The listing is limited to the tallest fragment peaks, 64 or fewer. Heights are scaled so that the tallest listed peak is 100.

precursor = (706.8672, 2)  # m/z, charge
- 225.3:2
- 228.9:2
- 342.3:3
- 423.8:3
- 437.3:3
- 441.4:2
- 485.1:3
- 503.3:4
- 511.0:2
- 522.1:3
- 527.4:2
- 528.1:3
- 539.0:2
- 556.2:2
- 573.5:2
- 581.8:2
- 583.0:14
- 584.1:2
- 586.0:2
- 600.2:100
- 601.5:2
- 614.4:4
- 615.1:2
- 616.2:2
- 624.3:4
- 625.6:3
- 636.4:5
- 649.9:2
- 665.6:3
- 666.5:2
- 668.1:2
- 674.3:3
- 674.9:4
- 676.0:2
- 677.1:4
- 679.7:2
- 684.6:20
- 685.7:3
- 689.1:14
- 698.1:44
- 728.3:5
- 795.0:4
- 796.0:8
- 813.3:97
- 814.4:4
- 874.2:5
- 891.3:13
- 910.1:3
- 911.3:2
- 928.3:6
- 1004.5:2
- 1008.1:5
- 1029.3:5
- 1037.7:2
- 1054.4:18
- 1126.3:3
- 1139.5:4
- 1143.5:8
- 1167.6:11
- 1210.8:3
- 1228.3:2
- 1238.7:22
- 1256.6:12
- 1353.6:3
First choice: RINTDQYYLAR, 99%
Mods: none; Molecular formula: C62H97N19O19; Precursor mass error: -0.7 ppm; Matched intensity: 71%; Species: Mus musculus; Neutral mass: 1411.720 Da; Order taken from the database: none
Labelled peaks:
600.2	b5
813.3	y6
698.1	precursor-H2O^2
1238.7	b10
1054.4	b8
583.0	b5-NH3
891.3	b7
1256.6	y10
1167.6	b9
1143.5	y9
928.3	y7
728.3	b6
1029.3	y8
874.2	b7-NH3
814.4	y6 iso1
1139.5	a9
485.1	b4
522.1	y4
342.3	y3-NH3
584.1	b5-NH3 iso1

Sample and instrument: The sample was digested using trypsin. Note that the data were acquired on Orbitrap Fusion Lumos with CID fragmentation. Fragments were measured at unit resolution, so match them within 0.5 m/z.